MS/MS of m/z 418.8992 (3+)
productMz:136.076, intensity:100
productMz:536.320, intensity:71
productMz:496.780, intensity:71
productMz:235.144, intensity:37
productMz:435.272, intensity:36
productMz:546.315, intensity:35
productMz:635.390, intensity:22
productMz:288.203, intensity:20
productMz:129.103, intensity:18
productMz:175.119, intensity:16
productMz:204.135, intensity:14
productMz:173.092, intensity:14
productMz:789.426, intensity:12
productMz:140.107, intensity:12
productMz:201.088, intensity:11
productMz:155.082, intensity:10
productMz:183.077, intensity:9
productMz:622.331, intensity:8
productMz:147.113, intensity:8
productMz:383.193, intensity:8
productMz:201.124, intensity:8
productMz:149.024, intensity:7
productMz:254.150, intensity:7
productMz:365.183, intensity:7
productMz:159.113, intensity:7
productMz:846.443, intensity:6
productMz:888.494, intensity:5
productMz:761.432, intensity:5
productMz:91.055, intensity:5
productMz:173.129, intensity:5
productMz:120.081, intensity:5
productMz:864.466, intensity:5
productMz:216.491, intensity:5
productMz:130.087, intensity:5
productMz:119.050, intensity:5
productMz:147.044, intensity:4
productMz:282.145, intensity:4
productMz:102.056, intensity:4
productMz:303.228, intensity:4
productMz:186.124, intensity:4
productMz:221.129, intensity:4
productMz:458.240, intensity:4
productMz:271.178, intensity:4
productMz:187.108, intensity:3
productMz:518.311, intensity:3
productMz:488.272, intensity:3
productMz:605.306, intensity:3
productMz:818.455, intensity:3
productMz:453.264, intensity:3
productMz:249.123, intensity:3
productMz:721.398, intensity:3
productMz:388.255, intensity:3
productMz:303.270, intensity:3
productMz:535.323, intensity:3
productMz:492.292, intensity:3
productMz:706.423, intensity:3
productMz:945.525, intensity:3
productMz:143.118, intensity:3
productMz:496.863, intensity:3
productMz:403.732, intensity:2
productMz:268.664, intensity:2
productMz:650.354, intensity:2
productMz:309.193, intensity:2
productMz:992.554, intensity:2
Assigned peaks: {"147.11": "y1 +K", "204.14": "y2 +G", "388.26": "y3 +K[Propionyl]", "535.32": "y4 +F", "650.35": "y5 +D", "403.73": "y6^2 +R", "453.26": "y7^2 +V", "992.55": "y8 +S", "496.78": "y8^2", "546.32": "y9^2 +V", "129.10": "y1-18", "130.09": "y1-17", "186.12": "y2-18", "187.11": "y2-17", "789.43": "y6-17", "888.49": "y7-17", "488.27": "y8-17^2", "235.14": "a2", "458.24": "internal-SVRD", "120.08": "F immonium", "136.08": "Y immonium"}
Peptide: YVSVRDFK[Propionyl]GK [90%]
Modifications: propionylation on K8
Monoisotopic mass: 1253.6768 Da
Error: -0.8 ppm
Explained intensity: 48%
Cleavages seen: 9 of 9
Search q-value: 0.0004
Protein: Activated RNA polymerase II transcriptional coactivator p15 (SUB1, P53999)
Residues: 71-80
Stretches of unproven order: none

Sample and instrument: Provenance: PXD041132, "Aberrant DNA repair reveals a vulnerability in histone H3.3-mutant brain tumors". The sample under study is from Homo sapiens. Recorded for this sample: strain: U2OS; material: cells (histone gel bands from total extract). Cleaved with trypsin. Mass spectrometer: Q Exactive HF. Fragmentation method: HCD.